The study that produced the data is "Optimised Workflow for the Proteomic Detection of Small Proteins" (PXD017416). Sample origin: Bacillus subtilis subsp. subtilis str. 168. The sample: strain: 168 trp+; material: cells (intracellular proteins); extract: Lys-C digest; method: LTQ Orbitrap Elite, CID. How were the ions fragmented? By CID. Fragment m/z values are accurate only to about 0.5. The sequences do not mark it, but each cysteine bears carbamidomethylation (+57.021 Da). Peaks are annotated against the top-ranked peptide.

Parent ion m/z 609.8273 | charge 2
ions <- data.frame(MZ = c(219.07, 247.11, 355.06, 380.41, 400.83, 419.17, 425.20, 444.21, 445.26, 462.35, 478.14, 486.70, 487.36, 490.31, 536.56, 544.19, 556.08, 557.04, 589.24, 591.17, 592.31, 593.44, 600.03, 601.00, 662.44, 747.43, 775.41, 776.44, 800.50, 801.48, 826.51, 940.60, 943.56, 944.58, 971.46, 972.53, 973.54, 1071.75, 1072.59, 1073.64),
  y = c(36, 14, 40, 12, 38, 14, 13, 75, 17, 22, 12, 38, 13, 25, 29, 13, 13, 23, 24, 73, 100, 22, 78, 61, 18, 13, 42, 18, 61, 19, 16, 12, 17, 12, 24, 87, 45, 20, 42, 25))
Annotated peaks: 444.21 y4 | 800.50 y7 | 400.83 y7^2+ | 972.53 y9 | 486.70 y9^2+ | 1071.75 y10 | 536.56 y10^2+ | 247.11 b2 | 419.17 b4 | 662.44 b6 | 775.41 b7 | 943.56 b9 | 1072.59 b10 | 219.07 a2 | 747.43 a7 | 445.26 y4 isotope | 776.44 b7 isotope | 801.48 y7 isotope | 944.58 b9 isotope | 973.54 y9 isotope | 1073.64 b10 isotope
Peptide call: FVGDSRIPAEK
How sure: secure, 99%
PTMs: none; Matched intensity: 53%; Protein's organism: Bacillus subtilis; Neutral mass: 1217.640 Da